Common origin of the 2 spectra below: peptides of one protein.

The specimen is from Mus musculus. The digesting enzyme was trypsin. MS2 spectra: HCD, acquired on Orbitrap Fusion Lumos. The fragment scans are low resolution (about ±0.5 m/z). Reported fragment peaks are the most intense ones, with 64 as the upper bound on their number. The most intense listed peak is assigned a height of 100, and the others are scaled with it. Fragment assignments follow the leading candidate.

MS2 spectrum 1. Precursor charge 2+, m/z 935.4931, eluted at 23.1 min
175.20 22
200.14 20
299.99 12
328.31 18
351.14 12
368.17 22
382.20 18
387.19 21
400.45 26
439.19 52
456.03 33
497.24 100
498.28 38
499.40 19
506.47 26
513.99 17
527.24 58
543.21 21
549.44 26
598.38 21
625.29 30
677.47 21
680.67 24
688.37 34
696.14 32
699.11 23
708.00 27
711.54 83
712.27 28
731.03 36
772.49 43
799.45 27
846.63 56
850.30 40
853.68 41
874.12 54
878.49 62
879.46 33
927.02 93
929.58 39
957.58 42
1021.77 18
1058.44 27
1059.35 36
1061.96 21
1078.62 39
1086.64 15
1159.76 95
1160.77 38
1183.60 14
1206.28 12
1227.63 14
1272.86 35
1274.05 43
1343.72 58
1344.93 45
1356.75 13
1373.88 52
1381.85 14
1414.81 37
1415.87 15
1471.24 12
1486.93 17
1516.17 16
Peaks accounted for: 175.20 is y1 | 200.14 is b3 | 328.31 is b4 | 368.17 is b5-NH3 | 382.20 is y4-H2O | 400.45 is y4 | 439.19 is b6-NH3 | 456.03 is b6 | 497.24 is y5 | 498.28 is y5 iso1 | 527.24 is b7 | 598.38 is b8 | 625.29 is y6 | 699.11 is y15-H2O++ | 708.00 is y15++ | 711.54 is b9 | 957.58 is y10 | 1058.44 is y11 | 1159.76 is y12 | 1160.77 is y12 iso1 | 1227.63 is b15-H2O | 1272.86 is y13 | 1343.72 is y14 | 1356.75 is b16-NH3 | 1373.88 is b16 | 1414.81 is y15 | 1415.87 is y15 iso1
Shortlist: {"AGAQGAAAITTSGSTKPPGAR": "very high, 99%"}

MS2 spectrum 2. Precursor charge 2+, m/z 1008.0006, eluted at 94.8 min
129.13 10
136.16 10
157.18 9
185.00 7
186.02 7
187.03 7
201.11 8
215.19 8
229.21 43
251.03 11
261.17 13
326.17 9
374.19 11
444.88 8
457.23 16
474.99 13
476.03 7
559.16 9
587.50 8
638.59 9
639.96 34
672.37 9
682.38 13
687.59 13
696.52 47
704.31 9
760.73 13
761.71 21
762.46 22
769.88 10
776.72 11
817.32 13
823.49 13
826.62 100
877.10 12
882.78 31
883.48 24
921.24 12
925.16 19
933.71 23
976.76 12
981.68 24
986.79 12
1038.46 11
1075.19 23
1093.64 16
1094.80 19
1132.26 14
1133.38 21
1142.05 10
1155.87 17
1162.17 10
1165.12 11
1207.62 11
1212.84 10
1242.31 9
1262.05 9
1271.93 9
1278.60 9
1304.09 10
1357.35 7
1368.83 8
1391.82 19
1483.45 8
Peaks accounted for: 157.18 is a2 | 185.00 is b2 | 251.03 is y2 | 639.96 is b12++ | 696.52 is b13++ | 826.62 is b15++ | 882.78 is b16++ | 933.71 is b17++ | 1093.64 is b10 | 1207.62 is b11 | 1278.60 is b12 | 1391.82 is b13
Shortlist: {"ALKDNHSDIVNAIMELTM": "very high, 99%"}

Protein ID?
NAC-alpha domain-containing protein 1 (Nacad, Q5SWP3).